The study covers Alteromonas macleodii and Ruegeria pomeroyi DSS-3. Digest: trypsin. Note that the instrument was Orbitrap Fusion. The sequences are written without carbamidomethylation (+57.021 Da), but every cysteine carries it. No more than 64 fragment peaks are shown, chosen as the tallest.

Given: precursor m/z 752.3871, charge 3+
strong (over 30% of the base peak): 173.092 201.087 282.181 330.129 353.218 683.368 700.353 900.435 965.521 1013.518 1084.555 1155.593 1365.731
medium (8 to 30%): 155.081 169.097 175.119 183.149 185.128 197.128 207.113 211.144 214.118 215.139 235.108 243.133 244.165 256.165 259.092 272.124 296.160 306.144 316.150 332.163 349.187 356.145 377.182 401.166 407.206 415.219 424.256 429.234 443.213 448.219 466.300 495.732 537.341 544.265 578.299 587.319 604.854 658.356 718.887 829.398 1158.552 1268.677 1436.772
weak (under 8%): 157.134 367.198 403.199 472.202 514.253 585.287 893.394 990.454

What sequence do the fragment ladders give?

Since the precursor at m/z 752.3871 has charge 3+, its neutral mass is 2254.139 Da.

Stepping through the y ions from the C-terminus, beginning from water plus a proton (19.018):
y1 175.119: +156.101 = R
y3 407.206: +232.087 = a gap consistent with M + T
y4 544.265: +137.059 = H
y(n) 700.353: +156.088 = a gap consistent with R, or G + V
y(n) 829.398: +129.045 = E
y(n) 900.435: +71.037 = A
y(n) 1013.518: +113.083 = L/I
y(n) 1084.555: +71.037 = A
y(n) 1155.593: +71.038 = A
y(n) 1268.677: +113.084 = L/I
y(n) 1365.731: +97.054 = P
y(n) 1436.772: +71.041 = A
Gap from the last y ion to MH+: 818.37 = a stretch of undetermined residues

In the b series, reading runs from the N-terminus and begins at a proton (1.007):
b2 201.087: +200.080 = a gap consistent with A + E
b3 330.129: +129.042 = E
b4 443.213: +113.084 = L/I
b5 514.253: +71.040 = A
b6 585.287: +71.034 = A

The complement of y 1436.772 lies 234.10 from b 585.287: a gap consistent with A + Y, or F + S, or H + P

These singly charged ions give only part of the sequence: [200.080]ELAA[234.10]APLAALAE[156.088]H[232.087]R. Leu and Ile weigh the same, so both are written L.

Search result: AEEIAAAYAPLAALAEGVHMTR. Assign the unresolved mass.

Gap 200.080 -> AE (200.080)
Gap 234.10 -> AY (234.100)
Gap 156.088 -> GV (156.090)
Gap 232.087 -> MT (232.088)
The peptide's calculated mass is 2254.142 Da.

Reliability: 0.99
Peak annotations: 175.12 is y1 | 407.21 is y3 | 544.27 is y4 | 700.35 is y6 | 829.40 is y7 | 900.44 is y8 | 1013.52 is y9 | 1084.56 is y10 | 1155.59 is y11 | 578.30 is y11(2+) | 1268.68 is y12 | 1365.73 is y13 | 683.37 is y13(2+) | 1436.77 is y14 | 718.89 is y14(2+) | 201.09 is b2 | 330.13 is b3 | 443.21 is b4 | 514.25 is b5 | 585.29 is b6 | 173.09 is a2 | 415.22 is a4 | 157.13 is internal IA-28 | 169.10 is internal AP | 183.15 is internal PL-28 | 185.13 is internal IA | 207.11 is internal AY-28 | 211.14 is internal PL | 214.12 is internal AAA | 215.14 is internal EI-28 | 235.11 is internal AY | 243.13 is internal EI | 256.17 is internal IAA | 259.09 is internal EE | 282.18 is internal APL | 306.14 is internal AAY | 332.16 is internal YAP | 353.22 is internal APLA | 377.18 is internal AAAY | 403.20 is internal AYAP | 466.30 is internal PLAAL | 537.34 is internal PLAALA